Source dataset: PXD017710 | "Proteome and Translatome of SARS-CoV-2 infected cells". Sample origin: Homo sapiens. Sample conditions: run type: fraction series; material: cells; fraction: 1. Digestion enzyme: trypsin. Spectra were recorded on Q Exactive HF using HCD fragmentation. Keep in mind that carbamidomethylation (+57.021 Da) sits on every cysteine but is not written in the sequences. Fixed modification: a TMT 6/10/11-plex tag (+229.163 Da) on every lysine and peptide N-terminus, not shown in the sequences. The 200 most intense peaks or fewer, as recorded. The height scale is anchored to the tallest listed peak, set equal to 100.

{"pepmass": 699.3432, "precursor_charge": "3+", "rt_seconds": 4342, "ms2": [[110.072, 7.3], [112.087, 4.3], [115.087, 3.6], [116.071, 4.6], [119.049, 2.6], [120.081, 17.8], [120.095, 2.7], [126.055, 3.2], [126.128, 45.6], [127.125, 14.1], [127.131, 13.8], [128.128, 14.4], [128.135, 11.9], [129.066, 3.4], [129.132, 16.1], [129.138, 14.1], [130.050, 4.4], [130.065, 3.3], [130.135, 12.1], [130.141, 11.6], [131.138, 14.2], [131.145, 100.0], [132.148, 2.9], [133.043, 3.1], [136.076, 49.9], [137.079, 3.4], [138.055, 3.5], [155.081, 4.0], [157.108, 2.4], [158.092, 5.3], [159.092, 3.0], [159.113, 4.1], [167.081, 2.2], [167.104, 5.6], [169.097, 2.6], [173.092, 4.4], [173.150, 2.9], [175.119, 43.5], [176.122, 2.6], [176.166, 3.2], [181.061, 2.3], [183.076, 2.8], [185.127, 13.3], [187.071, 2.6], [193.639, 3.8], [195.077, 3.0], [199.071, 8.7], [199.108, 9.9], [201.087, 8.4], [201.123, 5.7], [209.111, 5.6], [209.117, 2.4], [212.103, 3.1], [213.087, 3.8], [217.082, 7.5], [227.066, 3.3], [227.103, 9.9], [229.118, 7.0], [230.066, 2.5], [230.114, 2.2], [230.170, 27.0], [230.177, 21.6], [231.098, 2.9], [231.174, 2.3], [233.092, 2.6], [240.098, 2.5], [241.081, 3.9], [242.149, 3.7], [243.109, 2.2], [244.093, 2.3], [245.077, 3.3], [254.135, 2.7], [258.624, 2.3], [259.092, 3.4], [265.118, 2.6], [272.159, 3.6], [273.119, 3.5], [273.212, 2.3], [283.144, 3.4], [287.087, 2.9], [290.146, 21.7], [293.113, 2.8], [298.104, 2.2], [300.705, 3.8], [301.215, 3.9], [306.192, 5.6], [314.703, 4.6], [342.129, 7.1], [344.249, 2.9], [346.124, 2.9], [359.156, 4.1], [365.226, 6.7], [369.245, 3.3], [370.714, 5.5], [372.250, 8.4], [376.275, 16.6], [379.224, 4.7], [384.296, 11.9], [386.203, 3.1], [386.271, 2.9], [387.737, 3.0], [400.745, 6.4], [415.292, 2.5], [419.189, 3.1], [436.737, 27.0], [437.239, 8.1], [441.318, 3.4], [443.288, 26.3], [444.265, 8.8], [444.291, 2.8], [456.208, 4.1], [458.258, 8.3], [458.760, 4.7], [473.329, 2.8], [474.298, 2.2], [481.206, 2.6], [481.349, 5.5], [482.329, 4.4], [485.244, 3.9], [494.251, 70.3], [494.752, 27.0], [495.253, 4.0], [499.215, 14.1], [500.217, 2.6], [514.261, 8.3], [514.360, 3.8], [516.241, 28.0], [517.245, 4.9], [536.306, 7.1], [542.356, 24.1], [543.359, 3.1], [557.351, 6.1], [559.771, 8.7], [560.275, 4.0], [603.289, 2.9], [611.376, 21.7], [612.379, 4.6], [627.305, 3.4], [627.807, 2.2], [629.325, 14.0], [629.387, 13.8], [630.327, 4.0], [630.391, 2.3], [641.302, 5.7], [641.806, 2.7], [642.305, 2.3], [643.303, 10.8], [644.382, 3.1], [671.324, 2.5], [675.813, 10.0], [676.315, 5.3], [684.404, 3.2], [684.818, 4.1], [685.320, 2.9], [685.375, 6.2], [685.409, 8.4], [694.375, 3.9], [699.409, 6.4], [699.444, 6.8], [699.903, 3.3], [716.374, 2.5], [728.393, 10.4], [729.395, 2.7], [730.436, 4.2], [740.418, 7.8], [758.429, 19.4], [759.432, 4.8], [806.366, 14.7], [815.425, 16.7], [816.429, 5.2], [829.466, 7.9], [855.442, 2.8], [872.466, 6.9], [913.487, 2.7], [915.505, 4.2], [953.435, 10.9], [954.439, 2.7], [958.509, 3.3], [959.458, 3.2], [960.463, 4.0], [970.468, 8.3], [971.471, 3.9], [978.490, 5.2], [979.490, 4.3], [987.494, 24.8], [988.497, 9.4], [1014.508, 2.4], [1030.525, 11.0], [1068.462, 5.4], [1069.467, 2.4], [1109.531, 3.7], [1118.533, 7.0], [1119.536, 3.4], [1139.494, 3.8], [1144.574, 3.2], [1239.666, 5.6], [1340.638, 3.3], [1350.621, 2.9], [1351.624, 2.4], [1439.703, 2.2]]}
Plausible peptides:
1. RLEEDDMYSVLPEDR (secure, 99%)
Mods: only the fixed ones | Chemical formula: C86[13C]4H143N22[15N]O32S | Monoisotopic mass: 2095.0095 Da | Error: -0.8 ppm | Intensity explained: 60% | Cleavages seen: 13 of 14 | From protein: ATP-binding cassette sub-family C member 4 (ABCC4, O15439) | Protein positions: 38-52
Peak identities:
mz,ion
112.09,Imm-R-NH3
126.13,reporter ion
127.13,reporter ion
127.13,reporter ion
128.13,reporter ion
128.14,reporter ion
129.13,reporter ion
129.14,reporter ion
130.14,reporter ion
130.14,reporter ion
131.14,reporter ion
131.15,reporter ion
132.15,reporter ion isotope
136.08,Imm-Y
137.08,Imm-Y isotope
157.11,y1-H2O
158.09,y1-NH3
175.12,y1
176.12,y1 isotope
193.64,b1^2
199.11,internal PE-CO
217.08,internal ED-CO
227.07,internal ED-H2O
227.10,internal PE
230.17,tag ion
231.10,internal EE-CO
231.17,tag ion isotope
241.08,internal EE-H2O
245.08,internal ED
258.62,y4^2
259.09,internal EE
273.12,y2-NH3
290.15,y2
306.19,b3-NH3^2
314.70,b3^2
342.13,internal PED
370.71,b4-NH3^2
379.22,b4^2
386.27,b1
419.19,y3
436.74,b5^2
437.24,b5^2 isotope
481.35,b2-H2O
482.33,b2-NH3
485.24,b6-H2O^2
494.25,b6^2
494.75,b6^2 isotope
495.25,b6^2 2nd isotope
499.22,y4-NH3
500.22,y4-NH3 isotope
516.24,y4
517.25,y4 isotope
559.77,b7^2
560.28,b7^2 isotope
611.38,b3-NH3
612.38,b3-NH3 isotope
629.33,y5
630.33,y5 isotope
641.30,b8^2
641.81,b8^2 isotope
642.31,b8^2 2nd isotope
675.81,b9-H2O^2
676.32,b9-H2O^2 isotope
684.82,b9^2
685.32,b9^2 isotope
728.39,y6
729.40,y6 isotope
740.42,b4-NH3
815.43,y7
816.43,y7 isotope
855.44,b5-NH3
872.47,b5
970.47,b6-NH3
971.47,b6-NH3 isotope
978.49,y8
979.49,y8 isotope
987.49,b6
988.50,b6 isotope
1109.53,y9
1118.53,b7
1119.54,b7 isotope
1350.62,b9-H2O
1351.62,b9-H2O isotope